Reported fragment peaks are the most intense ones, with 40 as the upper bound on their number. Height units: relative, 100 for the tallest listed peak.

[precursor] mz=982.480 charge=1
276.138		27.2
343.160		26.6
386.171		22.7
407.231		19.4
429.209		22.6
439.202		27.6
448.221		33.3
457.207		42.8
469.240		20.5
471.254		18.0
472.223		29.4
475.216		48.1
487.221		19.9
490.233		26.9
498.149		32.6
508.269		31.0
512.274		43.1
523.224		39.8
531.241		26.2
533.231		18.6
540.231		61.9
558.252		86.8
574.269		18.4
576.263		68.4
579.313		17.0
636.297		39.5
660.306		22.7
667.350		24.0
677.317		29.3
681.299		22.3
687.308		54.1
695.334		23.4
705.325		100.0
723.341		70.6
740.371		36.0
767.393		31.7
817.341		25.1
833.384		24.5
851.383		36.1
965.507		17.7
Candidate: SQTSATFQL [confident]
Explained intensity: 49% | Backbone bonds with an ion: 6 of 8 | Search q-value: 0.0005 | Stretches of unproven order: S1-Q2, T3-S4
Interpreted peaks:
276.138		27.2 (int. FQ)
343.160		26.6 (unknown)
386.171		22.7 (b4-H2O)
407.231		19.4 (y3)
429.209		22.6 (unknown)
439.202		27.6 (unknown)
448.221		33.3 (int. ATFQ)
457.207		42.8 (b5-H2O)
469.240		20.5 (unknown)
471.254		18.0 (unknown)
472.223		29.4 (unknown)
475.216		48.1 (b5)
487.221		19.9 (unknown)
490.233		26.9 (unknown)
498.149		32.6 (unknown)
508.269		31.0 (y4)
512.274		43.1 (unknown)
523.224		39.8 (unknown)
531.241		26.2 (unknown)
533.231		18.6 (unknown)
540.231		61.9 (unknown)
558.252		86.8 (b6-H2O)
574.269		18.4 (unknown)
576.263		68.4 (b6)
579.313		17.0 (y5)
636.297		39.5 (unknown)
660.306		22.7 (unknown)
667.350		24.0 (unknown)
677.317		29.3 (unknown)
681.299		22.3 (unknown)
687.308		54.1 (unknown)
695.334		23.4 (a7)
705.325		100.0 (b7-H2O)
723.341		70.6 (b7)
740.371		36.0 (unknown)
767.393		31.7 (y7)
817.341		25.1 (unknown)
833.384		24.5 (b8-H2O)
851.383		36.1 (b8)
965.507		17.7 (unknown)

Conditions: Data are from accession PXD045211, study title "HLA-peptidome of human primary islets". The sample is from Homo sapiens. Islets lysed by bead beating in IGEPAL buffer; HLA-I complexes immunoprecipitated with W6/32 beads, peptides acid-eluted, 5 kDa filtered, C18 cleaned; nanoElute Aurora C18 60 min gradient on timsTOF SCP, DDA-PASEF. The sample: material: pancreatic islets; clinical group: non-diabetic donor; treatment: none (untreated); extract: HLA class I-bound peptides (W6/32 immunoprecipitation). Prep note: protease digestion skipped. Instrument used: timsTOF SCP.